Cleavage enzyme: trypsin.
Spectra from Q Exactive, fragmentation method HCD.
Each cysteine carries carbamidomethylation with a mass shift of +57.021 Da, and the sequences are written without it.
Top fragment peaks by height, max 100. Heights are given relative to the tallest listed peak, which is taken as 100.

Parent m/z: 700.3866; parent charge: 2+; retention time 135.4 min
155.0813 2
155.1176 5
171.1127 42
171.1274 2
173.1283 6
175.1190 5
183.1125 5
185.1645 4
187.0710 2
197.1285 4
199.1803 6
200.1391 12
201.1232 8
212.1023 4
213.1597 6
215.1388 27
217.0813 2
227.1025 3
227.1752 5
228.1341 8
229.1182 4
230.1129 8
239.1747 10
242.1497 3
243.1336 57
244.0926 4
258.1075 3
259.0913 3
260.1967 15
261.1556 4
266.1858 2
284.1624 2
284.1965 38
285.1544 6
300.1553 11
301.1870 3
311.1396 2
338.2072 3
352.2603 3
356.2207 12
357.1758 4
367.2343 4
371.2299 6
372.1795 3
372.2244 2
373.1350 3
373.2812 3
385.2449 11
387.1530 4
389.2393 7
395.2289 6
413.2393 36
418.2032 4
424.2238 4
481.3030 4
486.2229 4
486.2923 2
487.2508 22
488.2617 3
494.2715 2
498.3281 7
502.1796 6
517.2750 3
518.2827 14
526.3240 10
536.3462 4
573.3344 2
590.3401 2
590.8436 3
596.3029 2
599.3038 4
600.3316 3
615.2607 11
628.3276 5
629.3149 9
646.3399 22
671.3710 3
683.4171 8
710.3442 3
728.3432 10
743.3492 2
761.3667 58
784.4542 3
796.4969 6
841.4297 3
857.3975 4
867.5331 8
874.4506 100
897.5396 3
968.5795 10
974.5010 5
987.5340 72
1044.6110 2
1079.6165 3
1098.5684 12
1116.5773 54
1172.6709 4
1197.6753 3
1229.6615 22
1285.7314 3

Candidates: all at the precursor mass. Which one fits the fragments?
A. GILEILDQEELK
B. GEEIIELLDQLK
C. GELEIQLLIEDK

A, i.e. GILEILDQEELK.

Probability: 0.99
Fragment ions: 171.1127 b2 | 199.1803 int(IL-28) | 201.1232 int(LD-28) | 215.1388 int(LE-28) | 227.1752 int(IL) | 229.1182 int(LD) | 230.1129 int(QE-28) | 243.1336 int(LE) | 244.0926 int(DQ) | 258.1075 int(QE) | 259.0913 int(EE) | 260.1967 y2 | 266.1858 b3-18 | 284.1965 b3 | 338.2072 int(ILE-18) | 356.2207 int(ILE) | 357.1758 int(LDQ) | 371.2299 y3-18 | 372.1795 y6-18^2 | 373.1350 int(DQE) | 385.2449 a4 | 387.1530 int(QEE) | 389.2393 y3 | 395.2289 b4-18 | 413.2393 b4 | 486.2229 int(LDQE) | 494.2715 y8^2 | 498.3281 a5 | 502.1796 int(DQEE) | 518.2827 y4 | 526.3240 b5 | 628.3276 y5-18 | 629.3149 y5-17 | 646.3399 y5 | 743.3492 y6-18 | 761.3667 y6 | 874.4506 y7 | 987.5340 y8 | 1098.5684 y9-18 | 1116.5773 y9 | 1229.6615 y10